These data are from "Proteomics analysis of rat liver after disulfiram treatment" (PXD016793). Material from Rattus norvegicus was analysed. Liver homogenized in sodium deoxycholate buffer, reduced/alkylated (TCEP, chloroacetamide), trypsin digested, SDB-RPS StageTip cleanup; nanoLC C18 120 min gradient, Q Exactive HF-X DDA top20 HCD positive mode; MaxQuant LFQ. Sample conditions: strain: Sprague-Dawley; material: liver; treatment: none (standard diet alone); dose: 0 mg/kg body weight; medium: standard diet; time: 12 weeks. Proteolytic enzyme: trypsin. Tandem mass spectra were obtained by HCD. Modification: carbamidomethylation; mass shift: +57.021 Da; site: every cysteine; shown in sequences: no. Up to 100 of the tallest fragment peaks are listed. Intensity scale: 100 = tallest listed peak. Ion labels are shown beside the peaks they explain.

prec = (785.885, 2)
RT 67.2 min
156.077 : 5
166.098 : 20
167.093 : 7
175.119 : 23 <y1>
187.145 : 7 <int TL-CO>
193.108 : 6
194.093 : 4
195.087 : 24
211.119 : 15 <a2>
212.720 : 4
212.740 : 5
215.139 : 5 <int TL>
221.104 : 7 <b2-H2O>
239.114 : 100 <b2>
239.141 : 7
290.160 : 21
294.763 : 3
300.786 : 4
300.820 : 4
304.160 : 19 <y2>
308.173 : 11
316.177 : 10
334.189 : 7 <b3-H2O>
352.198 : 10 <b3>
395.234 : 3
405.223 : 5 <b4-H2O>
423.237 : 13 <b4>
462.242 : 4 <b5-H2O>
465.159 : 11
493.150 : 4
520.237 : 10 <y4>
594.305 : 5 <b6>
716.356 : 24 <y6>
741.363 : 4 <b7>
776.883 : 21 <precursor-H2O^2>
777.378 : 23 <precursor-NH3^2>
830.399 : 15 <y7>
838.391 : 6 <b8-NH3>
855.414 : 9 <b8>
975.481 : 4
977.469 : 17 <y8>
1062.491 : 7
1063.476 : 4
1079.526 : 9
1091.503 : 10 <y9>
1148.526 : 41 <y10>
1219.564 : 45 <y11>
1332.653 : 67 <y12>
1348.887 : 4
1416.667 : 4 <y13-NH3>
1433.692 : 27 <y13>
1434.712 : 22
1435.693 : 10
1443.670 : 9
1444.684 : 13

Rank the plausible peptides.
HTLAGNFNPVSEER [99%]